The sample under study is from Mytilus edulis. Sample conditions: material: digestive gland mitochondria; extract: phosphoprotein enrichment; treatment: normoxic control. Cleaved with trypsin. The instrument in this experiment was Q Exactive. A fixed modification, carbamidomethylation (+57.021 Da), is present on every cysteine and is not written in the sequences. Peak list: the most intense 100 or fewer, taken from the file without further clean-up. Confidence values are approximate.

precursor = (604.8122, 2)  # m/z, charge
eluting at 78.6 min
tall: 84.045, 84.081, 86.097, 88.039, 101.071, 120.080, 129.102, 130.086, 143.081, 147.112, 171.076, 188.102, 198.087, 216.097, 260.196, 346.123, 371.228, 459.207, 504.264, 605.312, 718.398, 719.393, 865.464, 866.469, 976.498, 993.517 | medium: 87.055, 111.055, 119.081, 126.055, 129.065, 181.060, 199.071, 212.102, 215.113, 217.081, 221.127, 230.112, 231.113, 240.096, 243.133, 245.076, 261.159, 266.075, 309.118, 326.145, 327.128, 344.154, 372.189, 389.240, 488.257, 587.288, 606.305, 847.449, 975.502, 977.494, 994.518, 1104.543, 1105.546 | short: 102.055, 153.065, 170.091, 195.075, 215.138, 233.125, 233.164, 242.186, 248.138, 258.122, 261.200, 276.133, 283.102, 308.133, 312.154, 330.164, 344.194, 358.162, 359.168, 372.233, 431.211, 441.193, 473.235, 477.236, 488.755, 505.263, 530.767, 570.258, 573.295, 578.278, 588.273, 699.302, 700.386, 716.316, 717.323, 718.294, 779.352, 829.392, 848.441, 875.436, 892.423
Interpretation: NTQFLTDELK (prob. 99%)
Monoisotopic mass: 1207.6085 Da
Mass error: +1.1 ppm
Intensity explained: 72%
Bonds covered: 7 of 9
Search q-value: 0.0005
From protein: MFN2 (MEDL_27245, A0A8S3RX23)
Residues: 282-291
Organism: Mytilus edulis
Stretches of unproven order: N1-T2, L5-T6
Marked peaks: 865.464 is y7; 101.071 is imm. Q; 718.398 is y6; 188.102 is a2; 86.097 is imm. L/I; 260.196 is y2; 84.045 is imm. E-H2O; 976.498 is y8-NH3; 147.112 is y1; 866.469 is y7 isotope; 216.097 is b2; 198.087 is b2-H2O; 120.080 is imm. F; 371.228 is y3-H2O; 504.264 is y4; 346.123 is internal-TDE; 129.102 is y1-H2O; 88.039 is imm. D; 84.081 is imm. K-NH3; 459.207 is internal-LTDE; 130.086 is y1-NH3; 993.517 is y8; 389.240 is y3; 326.145 is b3-H2O; 977.494 is y8-NH3 isotope; 87.055 is a1; 217.081 is internal-TD; 230.112 is internal-TQ; 344.154 is b3; 327.128 is b3-NH3; 261.159 is internal-FL; 994.518 is y8 isotope; 975.502 is y8-H2O; 488.257 is y8-H2O++; 245.076 is internal-DE; 199.071 is b2-NH3; 243.133 is internal-EL; 212.102 is internal-TQ-H2O; 847.449 is y7-H2O; 233.164 is internal-FL-CO; 488.755 is y8-H2O++ isotope; 242.186 is y2-H2O; 215.138 is internal-LT; 505.263 is y4 isotope; 261.200 is y2 isotope; 358.162 is internal-DEL; 700.386 is y6-H2O; 102.055 is imm. E; 330.164 is internal-LTD; 248.138 is internal-QF-CO; 312.154 is internal-LTD-H2O; 372.233 is y3-H2O isotope; 477.236 is internal-FLTD; 276.133 is internal-QF; 848.441 is y7-NH3